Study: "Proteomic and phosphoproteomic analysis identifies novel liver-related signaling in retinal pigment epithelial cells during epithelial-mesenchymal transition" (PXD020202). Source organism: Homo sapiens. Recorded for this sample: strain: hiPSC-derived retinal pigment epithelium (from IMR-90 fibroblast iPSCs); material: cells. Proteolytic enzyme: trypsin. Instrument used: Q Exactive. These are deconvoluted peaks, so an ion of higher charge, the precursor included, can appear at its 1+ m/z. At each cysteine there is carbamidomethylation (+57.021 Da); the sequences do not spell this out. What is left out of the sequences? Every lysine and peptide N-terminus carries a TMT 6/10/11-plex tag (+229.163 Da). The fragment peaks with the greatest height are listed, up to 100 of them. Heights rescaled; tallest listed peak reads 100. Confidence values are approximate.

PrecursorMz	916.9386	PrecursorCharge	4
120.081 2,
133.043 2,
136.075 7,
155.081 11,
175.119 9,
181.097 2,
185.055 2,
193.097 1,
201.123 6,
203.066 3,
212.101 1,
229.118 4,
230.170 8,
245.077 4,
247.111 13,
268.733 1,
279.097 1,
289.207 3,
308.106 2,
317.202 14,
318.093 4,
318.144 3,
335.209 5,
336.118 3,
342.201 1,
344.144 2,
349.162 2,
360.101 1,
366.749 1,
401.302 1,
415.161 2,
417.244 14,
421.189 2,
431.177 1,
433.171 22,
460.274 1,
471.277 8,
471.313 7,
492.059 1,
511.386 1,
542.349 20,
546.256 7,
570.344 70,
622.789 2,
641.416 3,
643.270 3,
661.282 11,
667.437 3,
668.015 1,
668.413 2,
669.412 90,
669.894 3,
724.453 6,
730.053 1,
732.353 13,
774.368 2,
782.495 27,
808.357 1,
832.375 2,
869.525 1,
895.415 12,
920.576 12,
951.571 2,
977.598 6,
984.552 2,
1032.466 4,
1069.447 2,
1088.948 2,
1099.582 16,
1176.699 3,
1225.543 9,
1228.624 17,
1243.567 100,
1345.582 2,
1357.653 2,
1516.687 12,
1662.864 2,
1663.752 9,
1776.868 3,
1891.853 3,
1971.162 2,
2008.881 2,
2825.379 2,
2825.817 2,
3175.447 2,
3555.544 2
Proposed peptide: SPGVVISDDEPGYDLDLFCIPNHYAEDLER
P(correct): 99%
Modified residues: only the fixed ones | Error: +0.3 ppm | Cleavages seen: 18 of 29 | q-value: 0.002 | Protein: Hypoxanthine-guanine phosphoribosyltransferase (HPRT1, P00492) | Location: 5-34
Fragment matches:
imm(F)	120.081
imm(C(cam))	133.043
imm(Y)	136.075
int. PG	155.081
y1	175.119
int. SD-H2O	185.055
int. IS	201.123
int. SD	203.066
int. PN	212.101
int. DL	229.118
tag ion	230.170
int. DE	245.077
int. YD	279.097
a1	289.207
int. FC	308.106
b1	317.202
int. SDD	318.093
int. PGY	318.144
int. GYD	336.118
int. LDL	342.201
int. DLD	344.144
int. PNH	349.162
int. DDE	360.101
y3	417.244
int. LFC	421.189
int. ISDD	431.177
int. PGYD	433.171
b3	471.277
a4	542.349
int. PGYDL	546.256
b4	570.344
a5	641.416
int. PGYDLD	661.282
b5	669.412
y6	732.353
b6	782.495
y13 2+	832.375
b7	869.525
y7	895.415
b8	984.552
y8	1032.466
b9	1099.582
b10	1228.624
y10	1243.567
y12	1516.687
y13	1663.752
y15	1891.853